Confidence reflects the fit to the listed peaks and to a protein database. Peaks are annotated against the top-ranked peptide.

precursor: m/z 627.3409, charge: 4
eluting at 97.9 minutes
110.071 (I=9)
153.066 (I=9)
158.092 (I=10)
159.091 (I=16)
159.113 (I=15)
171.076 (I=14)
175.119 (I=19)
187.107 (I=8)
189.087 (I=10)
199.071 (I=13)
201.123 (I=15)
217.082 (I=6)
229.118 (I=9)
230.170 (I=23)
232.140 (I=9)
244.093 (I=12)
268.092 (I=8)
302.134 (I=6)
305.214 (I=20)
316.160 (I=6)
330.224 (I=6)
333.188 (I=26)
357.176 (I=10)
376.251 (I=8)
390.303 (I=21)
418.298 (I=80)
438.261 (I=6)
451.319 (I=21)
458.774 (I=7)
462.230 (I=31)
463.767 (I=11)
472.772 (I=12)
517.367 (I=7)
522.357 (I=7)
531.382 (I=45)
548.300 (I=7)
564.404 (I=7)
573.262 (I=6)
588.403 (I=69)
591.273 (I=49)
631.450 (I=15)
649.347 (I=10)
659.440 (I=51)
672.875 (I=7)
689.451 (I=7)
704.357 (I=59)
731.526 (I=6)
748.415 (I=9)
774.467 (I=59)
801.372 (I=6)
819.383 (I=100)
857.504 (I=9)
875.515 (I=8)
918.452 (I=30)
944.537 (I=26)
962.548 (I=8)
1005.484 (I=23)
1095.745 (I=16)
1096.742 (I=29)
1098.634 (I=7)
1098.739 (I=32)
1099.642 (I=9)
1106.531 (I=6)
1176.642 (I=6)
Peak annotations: 451.32 (y1 +K[TMTpro]), 672.88 (y9^2), 548.30 (b2 +[TMTpro]-QD), 649.35 (b3 +T), 748.42 (b4 +V), 159.09 (Imm-W), 305.21 (tag ion)
Putative peptide: [TMTpro]-QDTVWDIEEVPRPEGK[TMTpro]
Posterior probability: 0.75
Not ruled out: anything else [0.25]
Measured neutral mass: 2505.334 Da

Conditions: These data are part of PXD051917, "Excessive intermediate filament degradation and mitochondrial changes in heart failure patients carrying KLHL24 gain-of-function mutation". The sample originates from Homo sapiens. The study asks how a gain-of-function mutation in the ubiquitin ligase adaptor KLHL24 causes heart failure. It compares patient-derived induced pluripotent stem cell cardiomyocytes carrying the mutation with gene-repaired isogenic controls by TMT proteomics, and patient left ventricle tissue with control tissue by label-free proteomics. Digestion of the proteins employed trypsin. Recorded with HCD fragmentation (instrument: Orbitrap Exploris 480).